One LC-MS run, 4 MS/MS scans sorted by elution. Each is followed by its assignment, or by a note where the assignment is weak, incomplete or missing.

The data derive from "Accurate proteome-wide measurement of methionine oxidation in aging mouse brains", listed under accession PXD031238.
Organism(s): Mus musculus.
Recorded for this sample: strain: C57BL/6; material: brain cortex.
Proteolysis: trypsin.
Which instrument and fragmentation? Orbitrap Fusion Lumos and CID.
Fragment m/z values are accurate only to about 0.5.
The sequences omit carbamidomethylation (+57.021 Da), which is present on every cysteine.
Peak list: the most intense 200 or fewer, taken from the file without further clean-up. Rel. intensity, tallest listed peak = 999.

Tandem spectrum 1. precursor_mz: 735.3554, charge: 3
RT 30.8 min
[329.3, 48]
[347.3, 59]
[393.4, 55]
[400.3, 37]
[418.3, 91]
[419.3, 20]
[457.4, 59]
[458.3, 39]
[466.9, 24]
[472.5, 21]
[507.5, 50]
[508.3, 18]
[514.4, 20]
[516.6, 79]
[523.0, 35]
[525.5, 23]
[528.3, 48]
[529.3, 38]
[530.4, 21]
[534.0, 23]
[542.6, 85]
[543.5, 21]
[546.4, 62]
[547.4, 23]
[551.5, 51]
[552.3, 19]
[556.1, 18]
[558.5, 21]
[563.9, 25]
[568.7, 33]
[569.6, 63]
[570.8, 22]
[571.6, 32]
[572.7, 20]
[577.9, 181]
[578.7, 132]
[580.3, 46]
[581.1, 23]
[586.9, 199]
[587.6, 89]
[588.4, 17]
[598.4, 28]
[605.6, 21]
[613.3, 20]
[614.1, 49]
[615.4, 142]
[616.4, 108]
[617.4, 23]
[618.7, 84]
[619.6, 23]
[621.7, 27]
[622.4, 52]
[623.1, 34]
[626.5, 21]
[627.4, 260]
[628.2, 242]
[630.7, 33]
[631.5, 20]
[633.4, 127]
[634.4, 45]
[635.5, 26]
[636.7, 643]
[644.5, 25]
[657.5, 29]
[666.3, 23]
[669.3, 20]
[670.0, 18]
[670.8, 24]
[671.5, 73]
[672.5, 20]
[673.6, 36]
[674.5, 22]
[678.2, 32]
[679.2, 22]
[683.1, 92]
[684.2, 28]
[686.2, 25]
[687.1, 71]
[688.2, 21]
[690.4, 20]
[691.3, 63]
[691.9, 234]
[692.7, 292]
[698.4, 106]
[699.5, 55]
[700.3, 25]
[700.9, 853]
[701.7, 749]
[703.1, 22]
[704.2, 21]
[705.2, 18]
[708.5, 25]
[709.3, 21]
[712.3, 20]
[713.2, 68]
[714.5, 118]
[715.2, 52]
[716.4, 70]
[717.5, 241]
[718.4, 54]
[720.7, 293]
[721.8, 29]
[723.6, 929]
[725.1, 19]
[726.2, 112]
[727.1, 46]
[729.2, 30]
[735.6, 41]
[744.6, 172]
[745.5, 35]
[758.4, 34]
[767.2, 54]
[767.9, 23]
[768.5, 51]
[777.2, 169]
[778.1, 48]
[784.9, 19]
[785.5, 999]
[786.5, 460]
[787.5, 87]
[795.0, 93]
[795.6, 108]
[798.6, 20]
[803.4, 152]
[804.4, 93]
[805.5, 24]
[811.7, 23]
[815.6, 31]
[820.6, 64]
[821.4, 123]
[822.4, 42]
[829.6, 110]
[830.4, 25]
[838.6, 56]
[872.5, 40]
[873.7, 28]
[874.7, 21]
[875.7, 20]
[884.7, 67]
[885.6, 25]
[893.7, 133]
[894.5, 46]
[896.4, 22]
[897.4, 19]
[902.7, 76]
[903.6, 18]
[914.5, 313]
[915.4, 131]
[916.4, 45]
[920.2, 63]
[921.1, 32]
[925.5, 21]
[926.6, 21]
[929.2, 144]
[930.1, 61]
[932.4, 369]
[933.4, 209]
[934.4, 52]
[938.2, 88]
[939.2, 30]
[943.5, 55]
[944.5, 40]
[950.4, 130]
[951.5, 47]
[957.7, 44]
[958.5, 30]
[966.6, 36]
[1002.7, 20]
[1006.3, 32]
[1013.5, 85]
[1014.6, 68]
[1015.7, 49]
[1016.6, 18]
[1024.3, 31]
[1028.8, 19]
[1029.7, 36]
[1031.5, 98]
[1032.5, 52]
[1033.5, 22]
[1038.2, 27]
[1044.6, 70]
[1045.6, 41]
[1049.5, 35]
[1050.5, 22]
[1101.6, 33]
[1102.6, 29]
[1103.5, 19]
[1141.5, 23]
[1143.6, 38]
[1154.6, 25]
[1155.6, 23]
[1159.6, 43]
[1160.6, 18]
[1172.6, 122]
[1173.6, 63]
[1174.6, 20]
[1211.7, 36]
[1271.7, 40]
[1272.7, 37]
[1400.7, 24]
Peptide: no reliable match

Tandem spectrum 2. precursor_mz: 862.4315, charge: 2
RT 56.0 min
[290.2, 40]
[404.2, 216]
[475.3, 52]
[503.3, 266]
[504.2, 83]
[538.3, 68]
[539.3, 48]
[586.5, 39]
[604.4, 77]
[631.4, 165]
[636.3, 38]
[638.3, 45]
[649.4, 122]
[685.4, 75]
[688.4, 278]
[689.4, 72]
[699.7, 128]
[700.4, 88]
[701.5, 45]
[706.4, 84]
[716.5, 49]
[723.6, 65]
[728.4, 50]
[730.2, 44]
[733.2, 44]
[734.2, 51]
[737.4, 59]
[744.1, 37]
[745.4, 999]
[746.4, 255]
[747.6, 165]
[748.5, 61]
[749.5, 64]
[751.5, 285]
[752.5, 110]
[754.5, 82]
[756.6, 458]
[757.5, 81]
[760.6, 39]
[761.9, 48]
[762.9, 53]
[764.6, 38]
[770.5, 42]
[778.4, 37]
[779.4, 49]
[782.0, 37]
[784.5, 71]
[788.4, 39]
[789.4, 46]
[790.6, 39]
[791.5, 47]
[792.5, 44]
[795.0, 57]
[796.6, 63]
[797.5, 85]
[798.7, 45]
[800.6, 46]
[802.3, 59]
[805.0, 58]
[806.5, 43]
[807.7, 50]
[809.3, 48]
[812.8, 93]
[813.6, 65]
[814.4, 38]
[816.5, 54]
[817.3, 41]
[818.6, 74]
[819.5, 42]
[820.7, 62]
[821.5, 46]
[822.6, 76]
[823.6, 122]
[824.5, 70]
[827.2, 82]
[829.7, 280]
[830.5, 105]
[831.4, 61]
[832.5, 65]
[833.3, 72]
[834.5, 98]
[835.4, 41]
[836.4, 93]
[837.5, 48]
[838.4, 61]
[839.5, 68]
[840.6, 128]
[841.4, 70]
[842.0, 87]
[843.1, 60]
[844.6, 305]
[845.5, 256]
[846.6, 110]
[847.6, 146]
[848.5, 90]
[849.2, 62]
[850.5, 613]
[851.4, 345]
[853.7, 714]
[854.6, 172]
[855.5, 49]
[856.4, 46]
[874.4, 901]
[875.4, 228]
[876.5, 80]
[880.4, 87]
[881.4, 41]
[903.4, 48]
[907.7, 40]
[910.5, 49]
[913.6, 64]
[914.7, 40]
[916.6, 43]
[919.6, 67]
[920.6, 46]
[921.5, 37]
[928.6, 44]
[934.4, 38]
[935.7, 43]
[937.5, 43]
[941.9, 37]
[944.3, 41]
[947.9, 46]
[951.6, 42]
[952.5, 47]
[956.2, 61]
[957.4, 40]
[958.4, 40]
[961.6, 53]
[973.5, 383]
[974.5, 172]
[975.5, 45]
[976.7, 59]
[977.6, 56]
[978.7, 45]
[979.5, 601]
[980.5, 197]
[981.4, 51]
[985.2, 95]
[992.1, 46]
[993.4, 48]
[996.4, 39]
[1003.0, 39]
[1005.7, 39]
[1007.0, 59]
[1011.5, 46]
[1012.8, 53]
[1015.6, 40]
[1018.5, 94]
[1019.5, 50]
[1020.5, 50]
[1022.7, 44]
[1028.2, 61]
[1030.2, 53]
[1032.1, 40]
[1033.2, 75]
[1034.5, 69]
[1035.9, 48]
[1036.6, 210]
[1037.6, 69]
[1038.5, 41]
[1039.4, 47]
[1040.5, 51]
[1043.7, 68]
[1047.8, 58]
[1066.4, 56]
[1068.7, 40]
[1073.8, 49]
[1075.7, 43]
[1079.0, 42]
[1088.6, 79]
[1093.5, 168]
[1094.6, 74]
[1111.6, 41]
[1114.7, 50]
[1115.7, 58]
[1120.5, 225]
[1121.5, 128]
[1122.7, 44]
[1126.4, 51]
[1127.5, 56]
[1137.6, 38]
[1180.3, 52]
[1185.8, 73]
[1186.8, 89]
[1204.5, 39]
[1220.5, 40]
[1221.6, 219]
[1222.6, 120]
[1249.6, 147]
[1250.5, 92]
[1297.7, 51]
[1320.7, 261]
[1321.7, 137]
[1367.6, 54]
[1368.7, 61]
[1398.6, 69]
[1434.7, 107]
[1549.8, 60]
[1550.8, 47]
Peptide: VLLM(+15.99)EFVEGGQVNDR at M+2
Reliability: 99%
Other contenders: none
Modified residues: oxidation on M4
Calculated mass: 1720.8454 Da
Explained intensity: 24%
Stretches of unproven order: V1-M4, D14-R15
Peak labels: 290.2 is y2, 404.2 is y3, 503.3 is y4, 504.2 is y4+i, 631.4 is y5, 688.4 is y6, 689.4 is y6+i, 745.4 is y7, 746.4 is y7+i, 749.5 is b6, 874.4 is y8, 875.4 is y8+i, 973.5 is y9, 974.5 is y9+i, 1120.5 is y10, 1121.5 is y10+i, 1249.6 is y11, 1250.5 is y11+i

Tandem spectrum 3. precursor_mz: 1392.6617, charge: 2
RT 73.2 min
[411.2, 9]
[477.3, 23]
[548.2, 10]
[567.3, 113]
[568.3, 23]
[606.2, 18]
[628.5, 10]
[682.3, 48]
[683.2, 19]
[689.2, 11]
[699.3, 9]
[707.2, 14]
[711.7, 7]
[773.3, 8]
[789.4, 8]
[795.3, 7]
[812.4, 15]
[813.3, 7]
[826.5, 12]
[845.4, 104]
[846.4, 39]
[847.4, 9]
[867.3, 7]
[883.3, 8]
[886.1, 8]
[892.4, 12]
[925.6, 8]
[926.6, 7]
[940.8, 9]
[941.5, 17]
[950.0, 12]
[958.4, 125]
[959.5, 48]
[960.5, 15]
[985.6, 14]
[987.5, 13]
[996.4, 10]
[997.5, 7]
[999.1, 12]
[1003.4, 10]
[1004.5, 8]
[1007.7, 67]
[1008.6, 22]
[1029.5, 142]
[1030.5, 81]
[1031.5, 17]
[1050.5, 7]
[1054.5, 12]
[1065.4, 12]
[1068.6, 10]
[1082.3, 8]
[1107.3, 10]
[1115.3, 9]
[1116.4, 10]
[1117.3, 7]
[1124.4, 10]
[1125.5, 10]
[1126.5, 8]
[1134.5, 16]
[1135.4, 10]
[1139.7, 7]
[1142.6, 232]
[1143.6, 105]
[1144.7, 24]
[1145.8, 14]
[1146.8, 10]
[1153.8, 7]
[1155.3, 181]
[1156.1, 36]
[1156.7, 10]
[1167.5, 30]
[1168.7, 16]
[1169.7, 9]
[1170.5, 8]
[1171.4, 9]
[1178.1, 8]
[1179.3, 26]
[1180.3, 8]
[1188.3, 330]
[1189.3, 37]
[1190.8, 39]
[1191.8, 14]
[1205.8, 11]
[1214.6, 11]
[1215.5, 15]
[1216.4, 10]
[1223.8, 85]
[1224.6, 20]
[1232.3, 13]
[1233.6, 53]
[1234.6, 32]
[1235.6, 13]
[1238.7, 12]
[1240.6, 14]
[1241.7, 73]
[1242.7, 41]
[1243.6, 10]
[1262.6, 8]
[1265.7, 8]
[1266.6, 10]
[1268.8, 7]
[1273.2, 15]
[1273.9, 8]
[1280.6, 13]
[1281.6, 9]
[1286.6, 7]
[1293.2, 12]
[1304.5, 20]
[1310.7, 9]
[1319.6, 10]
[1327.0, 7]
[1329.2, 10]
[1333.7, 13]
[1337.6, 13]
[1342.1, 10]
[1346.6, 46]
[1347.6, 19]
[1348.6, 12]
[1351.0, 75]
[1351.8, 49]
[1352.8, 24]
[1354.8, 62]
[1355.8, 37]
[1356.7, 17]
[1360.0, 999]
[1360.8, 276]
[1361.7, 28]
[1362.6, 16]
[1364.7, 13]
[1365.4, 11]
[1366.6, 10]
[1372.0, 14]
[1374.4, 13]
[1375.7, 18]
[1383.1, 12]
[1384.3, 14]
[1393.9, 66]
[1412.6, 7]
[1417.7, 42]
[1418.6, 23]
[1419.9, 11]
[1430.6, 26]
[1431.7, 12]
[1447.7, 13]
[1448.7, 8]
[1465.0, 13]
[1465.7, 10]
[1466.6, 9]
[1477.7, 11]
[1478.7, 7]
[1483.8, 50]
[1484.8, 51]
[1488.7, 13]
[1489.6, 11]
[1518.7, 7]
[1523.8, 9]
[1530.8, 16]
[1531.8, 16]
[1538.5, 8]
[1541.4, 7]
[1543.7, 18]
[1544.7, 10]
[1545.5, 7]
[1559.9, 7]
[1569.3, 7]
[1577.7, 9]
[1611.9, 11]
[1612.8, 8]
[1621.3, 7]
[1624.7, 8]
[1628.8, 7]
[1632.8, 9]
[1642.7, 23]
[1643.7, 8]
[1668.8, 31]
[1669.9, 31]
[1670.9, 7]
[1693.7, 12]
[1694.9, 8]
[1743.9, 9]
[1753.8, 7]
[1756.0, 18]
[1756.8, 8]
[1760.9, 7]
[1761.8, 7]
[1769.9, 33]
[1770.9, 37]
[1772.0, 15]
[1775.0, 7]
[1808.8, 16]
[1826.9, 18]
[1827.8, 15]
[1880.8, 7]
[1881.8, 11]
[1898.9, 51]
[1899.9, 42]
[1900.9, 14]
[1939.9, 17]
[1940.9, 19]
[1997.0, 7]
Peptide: Q(+0.98)QVAPMDDETGKELVLALYDYQEK
Reliability: 80%
Other contenders: QQ(+0.98)VAPMDDETGKELVLALYDYQEK 10%
Same sequence; the site is what is uncertain.
Peak labels for the first candidate: 567.3 is y4, 568.3 is y4+i, 682.3 is y5, 683.2 is y5+i, 845.4 is y6, 846.4 is y6+i, 958.4 is y7, 959.5 is y7+i, 1007.7 is y17²⁺, 1029.5 is y8, 1030.5 is y8+i, 1142.6 is y9, 1143.6 is y9+i, 1155.3 is b11-H2O, 1179.3 is y20²⁺, 1223.8 is y10-H2O, 1241.7 is y10, 1242.7 is y10+i, 1354.8 is y11, 1355.8 is y11+i, 1430.6 is b13, 1431.7 is b13+i, 1483.8 is y12, 1484.8 is y12+i, 1642.7 is b15, 1643.7 is b15+i, 1668.8 is y14, 1669.9 is y14+i, 1769.9 is y15, 1770.9 is y15+i, 1898.9 is y16, 1899.9 is y16+i

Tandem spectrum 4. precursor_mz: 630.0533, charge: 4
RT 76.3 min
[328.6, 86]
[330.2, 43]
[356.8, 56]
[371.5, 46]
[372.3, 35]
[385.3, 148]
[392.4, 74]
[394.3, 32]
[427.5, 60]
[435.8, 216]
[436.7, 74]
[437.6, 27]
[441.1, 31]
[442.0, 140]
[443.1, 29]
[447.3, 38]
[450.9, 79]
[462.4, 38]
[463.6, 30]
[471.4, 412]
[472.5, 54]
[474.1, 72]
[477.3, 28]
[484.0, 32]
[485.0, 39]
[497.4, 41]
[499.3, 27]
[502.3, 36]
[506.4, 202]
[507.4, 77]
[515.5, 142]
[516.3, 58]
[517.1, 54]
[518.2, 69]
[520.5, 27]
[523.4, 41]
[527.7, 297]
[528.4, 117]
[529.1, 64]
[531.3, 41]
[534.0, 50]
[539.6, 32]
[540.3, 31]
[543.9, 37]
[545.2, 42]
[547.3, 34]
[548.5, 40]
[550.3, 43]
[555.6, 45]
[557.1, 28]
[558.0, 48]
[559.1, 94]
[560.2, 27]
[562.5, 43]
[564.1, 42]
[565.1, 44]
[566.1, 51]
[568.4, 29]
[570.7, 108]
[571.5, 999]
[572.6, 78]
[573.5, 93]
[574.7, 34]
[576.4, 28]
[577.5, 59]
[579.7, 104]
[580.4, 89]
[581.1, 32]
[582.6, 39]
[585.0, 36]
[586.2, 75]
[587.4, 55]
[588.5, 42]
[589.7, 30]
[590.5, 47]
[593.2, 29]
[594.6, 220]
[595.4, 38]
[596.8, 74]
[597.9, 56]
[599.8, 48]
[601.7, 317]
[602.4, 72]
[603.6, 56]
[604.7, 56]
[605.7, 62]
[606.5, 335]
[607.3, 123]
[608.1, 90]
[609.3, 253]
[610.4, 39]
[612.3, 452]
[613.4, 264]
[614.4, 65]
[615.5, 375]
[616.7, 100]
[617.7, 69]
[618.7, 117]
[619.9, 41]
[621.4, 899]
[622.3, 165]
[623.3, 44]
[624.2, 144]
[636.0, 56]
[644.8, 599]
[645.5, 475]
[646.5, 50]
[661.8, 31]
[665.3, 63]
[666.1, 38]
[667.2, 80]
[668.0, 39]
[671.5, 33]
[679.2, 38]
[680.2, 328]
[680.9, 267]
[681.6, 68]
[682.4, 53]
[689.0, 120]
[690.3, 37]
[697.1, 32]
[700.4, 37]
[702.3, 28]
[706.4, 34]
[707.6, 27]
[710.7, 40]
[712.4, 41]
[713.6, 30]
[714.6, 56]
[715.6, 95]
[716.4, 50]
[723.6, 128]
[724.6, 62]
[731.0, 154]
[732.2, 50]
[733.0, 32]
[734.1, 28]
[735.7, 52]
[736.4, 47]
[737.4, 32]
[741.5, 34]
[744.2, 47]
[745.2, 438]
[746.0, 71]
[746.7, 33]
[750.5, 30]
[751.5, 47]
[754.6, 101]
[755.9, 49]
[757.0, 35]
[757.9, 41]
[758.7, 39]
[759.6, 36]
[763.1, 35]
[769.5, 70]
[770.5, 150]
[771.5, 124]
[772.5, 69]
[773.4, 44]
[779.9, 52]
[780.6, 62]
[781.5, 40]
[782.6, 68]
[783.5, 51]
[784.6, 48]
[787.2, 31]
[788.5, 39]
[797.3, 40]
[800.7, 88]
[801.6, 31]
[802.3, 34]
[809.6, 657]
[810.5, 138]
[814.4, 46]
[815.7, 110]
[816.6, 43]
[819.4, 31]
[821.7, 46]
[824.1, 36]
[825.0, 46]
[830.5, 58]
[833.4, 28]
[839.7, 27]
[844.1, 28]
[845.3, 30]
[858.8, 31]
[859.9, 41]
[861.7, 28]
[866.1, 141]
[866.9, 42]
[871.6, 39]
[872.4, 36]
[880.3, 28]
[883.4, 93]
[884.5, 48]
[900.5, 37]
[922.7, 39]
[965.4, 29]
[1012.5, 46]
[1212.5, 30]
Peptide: QQMHM(+15.99)LLEEAFSLASAGHAGQSR at M+2
Reliability: 70%
Other contenders: QQM(+15.99)HMLLEEAFSLASAGHAGQSR at M+2 25%
Same sequence; the site is what is uncertain.
Peak labels for the first candidate: 435.8 is y9²⁺, 447.3 is y4, 471.4 is y10²⁺, 527.7 is y11²⁺, 571.5 is y12²⁺, 615.5 is y18³⁺, 644.8 is y13²⁺, 680.2 is y14²⁺, 745.2 is y15²⁺, 809.6 is y16²⁺, 866.1 is y17²⁺